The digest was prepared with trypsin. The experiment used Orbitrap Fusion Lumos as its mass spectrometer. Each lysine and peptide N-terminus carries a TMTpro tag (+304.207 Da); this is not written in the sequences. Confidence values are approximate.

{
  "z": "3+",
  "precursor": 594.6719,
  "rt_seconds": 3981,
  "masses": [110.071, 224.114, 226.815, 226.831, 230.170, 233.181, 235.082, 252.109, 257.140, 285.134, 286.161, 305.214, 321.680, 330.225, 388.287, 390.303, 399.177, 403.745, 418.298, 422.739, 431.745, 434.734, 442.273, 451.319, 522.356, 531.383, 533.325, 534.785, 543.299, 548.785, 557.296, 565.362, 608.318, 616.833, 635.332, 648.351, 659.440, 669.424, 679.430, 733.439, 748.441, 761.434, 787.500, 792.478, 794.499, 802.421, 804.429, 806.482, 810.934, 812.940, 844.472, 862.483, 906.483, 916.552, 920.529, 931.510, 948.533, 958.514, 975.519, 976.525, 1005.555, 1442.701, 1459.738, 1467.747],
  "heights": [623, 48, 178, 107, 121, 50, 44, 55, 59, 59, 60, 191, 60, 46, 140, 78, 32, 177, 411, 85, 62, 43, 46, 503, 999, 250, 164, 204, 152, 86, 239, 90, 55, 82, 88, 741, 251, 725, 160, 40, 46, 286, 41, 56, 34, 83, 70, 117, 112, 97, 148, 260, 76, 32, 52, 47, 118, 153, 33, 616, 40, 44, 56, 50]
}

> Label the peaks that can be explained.
mz,ion
451.319,y1 +K
522.356,y2 +A
669.424,y3 +F
806.482,y4 +H
403.745,y4++
920.529,y5 +N
418.298,b1 +I
533.325,b2 +N(deam)
648.351,b3 +D
761.434,b4 +L
862.483,b5 +T
976.525,b6 +N
557.296,b7++ +H
616.833,y8-NH3++
844.472,b5-H2O
958.514,b6-H2O
548.785,b7-NH3++
390.303,a1
733.439,a4
948.533,a6
224.114,internal-NH-CO
252.109,internal-NH
257.140,internal-HF-CO
285.134,internal-HF
399.177,internal-NHF
110.071,imm H
305.214,intact tag

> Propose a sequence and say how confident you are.
  IN(deam)DLTNHFAK, 0.99

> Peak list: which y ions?
y1, y2, y3, y4 and y5.